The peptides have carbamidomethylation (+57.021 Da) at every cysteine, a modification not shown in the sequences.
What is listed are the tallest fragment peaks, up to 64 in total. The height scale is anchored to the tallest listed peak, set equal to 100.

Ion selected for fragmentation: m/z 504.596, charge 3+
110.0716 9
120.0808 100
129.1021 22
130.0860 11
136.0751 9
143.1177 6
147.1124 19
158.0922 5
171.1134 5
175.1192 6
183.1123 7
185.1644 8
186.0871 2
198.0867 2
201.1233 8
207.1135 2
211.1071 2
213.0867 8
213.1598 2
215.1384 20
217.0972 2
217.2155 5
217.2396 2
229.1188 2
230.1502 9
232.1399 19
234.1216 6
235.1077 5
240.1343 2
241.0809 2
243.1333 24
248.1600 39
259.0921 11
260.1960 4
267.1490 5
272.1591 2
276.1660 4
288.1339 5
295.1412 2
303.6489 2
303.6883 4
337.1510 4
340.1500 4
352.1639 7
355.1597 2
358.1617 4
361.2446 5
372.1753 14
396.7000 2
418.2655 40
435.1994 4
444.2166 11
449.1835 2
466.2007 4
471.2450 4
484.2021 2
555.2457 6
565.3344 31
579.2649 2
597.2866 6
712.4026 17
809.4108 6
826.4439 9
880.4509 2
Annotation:
- 147.1124: y1
- 248.1600: y2
- 361.2446: y3
- 418.2655: y4
- 565.3344: y5
- 712.4026: y6
- 826.4439: y7
- 243.1333: b2
- 372.1753: b3
- 471.2450: b4
- 129.1021: y1-H2O
- 130.0860: y1-NH3
- 230.1502: y2-H2O
- 201.1233: y4-NH3++
- 809.4108: y7-NH3
- 880.4509: y8-NH3
- 597.2866: b6-H2O
- 215.1384: a2
- 143.1177: int(GI-CO)
- 158.0922: int(AN-CO)
- 171.1134: int(GI)
- 186.0871: int(AN)
- 211.1071: int(EV-H2O)
- 229.1188: int(EV)
- 241.0809: int(EE-H2O)
- 259.0921: int(EE)
- 267.1490: int(FF-CO)
- 272.1591: int(GIT)
- 295.1412: int(FF)
- 340.1500: int(EEV-H2O)
- 352.1639: int(FFG)
- 358.1617: int(EEV)
- 120.0808: F immonium
Best match: IEEVGSANFFGITK
Posterior probability: 0.99
Other possibilities: none found
Modified residues: none; Formula: C69H106N16O22; Monoisotopic mass: 1510.7668 Da; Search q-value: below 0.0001; Source protein: Branched-chain-amino-acid aminotransferase (IGS65_002285, A0AAX1K3V3); Organism: Streptococcus mutans; Residues the ladder does not order: I1-E2, G5-A7

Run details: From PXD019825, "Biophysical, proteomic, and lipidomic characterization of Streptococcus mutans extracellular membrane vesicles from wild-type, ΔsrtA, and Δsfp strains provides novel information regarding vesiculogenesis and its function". The sample comes from Streptococcus mutans serotype C. Sample conditions: material: cytoplasmic membrane; medium: Terleckyj defined medium; genotype: wild type. The proteins were cleaved with trypsin. The experiment used Q Exactive HF as its mass spectrometer.